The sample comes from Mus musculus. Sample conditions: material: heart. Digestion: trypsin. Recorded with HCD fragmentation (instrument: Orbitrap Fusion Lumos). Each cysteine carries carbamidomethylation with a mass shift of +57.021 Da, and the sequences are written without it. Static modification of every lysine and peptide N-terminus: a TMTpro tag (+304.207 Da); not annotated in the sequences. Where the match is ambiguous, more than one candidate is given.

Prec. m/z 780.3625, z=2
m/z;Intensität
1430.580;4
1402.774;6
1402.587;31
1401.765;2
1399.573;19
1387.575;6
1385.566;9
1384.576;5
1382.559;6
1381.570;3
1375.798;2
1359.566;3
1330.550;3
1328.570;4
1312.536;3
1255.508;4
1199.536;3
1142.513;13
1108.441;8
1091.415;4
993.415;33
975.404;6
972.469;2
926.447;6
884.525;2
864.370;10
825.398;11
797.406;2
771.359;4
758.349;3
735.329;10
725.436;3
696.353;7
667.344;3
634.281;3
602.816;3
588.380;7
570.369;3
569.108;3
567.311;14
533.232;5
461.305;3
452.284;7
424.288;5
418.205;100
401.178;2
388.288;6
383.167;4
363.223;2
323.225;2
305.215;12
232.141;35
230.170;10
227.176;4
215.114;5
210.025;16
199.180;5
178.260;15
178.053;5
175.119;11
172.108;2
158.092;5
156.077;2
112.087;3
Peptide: FDEETTN(deam)GEGR, confident
Mods: deamidation on N7 | Calculated monoisotopic mass: 1558.7072 Da | Error: +2.1 ppm | Bond coverage: 10 of 10 | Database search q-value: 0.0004 | Protein match: Tropomodulin-2 (Tmod2, Q9JKK7) | Neutral mass: 1558.710 Da | Residues the ladder does not order: none
Annotation: imm. R-NH3 at 112.087, y1-NH3 at 158.092, y1 at 175.119, y2-NH3 at 215.114, y2 at 232.141, cleaved tag at 305.215, y4-NH3 at 401.178, y4 at 418.205, a1 at 424.288, b1 at 452.284, y5 at 533.232, b2 at 567.311, y6 at 634.281, b3 at 696.353, y7 at 735.329, p-H2O 2+ at 771.359, a4 at 797.406, b4 at 825.398, y8 at 864.370, b5 at 926.447, y9-H2O at 975.404, y9 at 993.415, y10-NH3 at 1091.415, y10 at 1108.441, b7 at 1142.513, b8 at 1199.536